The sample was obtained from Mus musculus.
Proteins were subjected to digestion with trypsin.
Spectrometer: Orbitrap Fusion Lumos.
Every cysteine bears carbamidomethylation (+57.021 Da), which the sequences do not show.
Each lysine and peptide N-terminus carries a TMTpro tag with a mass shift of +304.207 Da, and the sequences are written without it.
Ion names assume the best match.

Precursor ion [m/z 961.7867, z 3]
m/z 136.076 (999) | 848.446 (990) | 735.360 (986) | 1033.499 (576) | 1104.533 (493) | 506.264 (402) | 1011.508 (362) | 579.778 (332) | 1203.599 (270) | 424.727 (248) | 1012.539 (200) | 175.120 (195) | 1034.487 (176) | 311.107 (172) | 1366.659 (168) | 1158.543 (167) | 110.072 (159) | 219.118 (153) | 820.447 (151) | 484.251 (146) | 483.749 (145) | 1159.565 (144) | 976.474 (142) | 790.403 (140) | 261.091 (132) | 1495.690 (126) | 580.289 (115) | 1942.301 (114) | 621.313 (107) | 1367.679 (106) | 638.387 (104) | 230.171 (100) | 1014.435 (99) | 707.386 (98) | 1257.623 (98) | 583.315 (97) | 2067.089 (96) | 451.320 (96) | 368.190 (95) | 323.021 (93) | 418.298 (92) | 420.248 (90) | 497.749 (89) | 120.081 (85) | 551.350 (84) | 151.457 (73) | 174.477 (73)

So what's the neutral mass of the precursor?
The value is 2882.338 Da, the product of (m/z − 1.00728) and 3.

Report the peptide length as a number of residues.
The peptide has 22 residues.

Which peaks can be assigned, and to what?
y1 +R (175.120), y6 (790.403), y8 +GE (976.474), y9 +G (1033.499), y10 +A (1104.533), y11 +V (1203.599), y12 +Y (1366.659), y13 +E (1495.690), b1 +D (420.248), b3 +NS (621.313), b4 +N (735.360), b5 +L (848.446), b6 +Y (1011.508), b7 +M[Oxidation] (1158.543), b8 +V (1257.623), a5 (820.447), internal ME (261.091), internal YM[Oxidation] (311.107), H immonium (110.072), F immonium (120.081), Y immonium (136.076)

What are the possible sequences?
DNSNLYM[Oxidation]VMEYVAGGEMFSHLR
Probability correct: 99%